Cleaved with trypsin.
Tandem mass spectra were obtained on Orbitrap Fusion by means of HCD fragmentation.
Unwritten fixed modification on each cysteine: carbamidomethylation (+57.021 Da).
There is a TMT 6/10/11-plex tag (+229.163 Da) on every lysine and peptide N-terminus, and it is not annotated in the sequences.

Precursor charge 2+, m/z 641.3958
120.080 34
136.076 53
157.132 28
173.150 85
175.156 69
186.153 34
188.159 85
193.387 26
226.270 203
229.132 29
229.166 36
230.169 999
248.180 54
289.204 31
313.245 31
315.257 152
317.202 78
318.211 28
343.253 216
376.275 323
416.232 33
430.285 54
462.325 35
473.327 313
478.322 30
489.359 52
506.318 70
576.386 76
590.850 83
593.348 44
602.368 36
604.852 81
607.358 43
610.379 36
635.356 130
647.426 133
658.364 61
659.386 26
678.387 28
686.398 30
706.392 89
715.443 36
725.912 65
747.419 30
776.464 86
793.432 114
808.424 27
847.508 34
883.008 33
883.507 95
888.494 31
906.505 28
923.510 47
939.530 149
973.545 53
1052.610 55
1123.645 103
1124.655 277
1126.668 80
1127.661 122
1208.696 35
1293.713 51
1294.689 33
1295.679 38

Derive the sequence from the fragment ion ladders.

For the precursor at m/z 641.3958 in charge state 2+, the neutral mass is 1280.777 Da.

For the y series, read from the C-terminus and start from water plus a proton (19.018):
y1 376.275: +357.257 = K(+229.16)
y2 489.359: +113.084 = L/I
y3 576.386: +87.027 = S
y4 647.426: +71.040 = A
y5 776.464: +129.038 = E
y6 939.530: +163.066 = Y
Step from the final y ion to the whole peptide (MH+): 342.25 = L/I with the terminal +229.16

b ladder as read from the N-terminus, with a proton (1.007) as the base:
b1 343.253: +342.246 = L/I with the terminal +229.16
b2 506.318: +163.065 = Y
b3 635.356: +129.038 = E
b4 706.392: +71.036 = A
b5 793.432: +87.040 = S
b6 906.505: +113.073 = L/I
(MH+ - H2O) less the final b ion: 357.27 = K(+229.16)

The match is IYEASIK (calculated mass 1280.775 Da). The masses do not tell L from I, so that choice is not read from the ladders.

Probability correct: 99%
Matched peaks: 136.076 is immonium Y, 230.169 is intact tag, 315.257 is a1+, 343.253 is b1+, 376.275 is y1+, 478.322 is a2+, 489.359 is y2+, 506.318 is b2+, 576.386 is y3+, 607.358 is a3+, 635.356 is b3+, 647.426 is y4+, 706.392 is b4+, 776.464 is y5+, 793.432 is b5+, 888.494 is b6-H2O+, 906.505 is b6+, 939.530 is y6+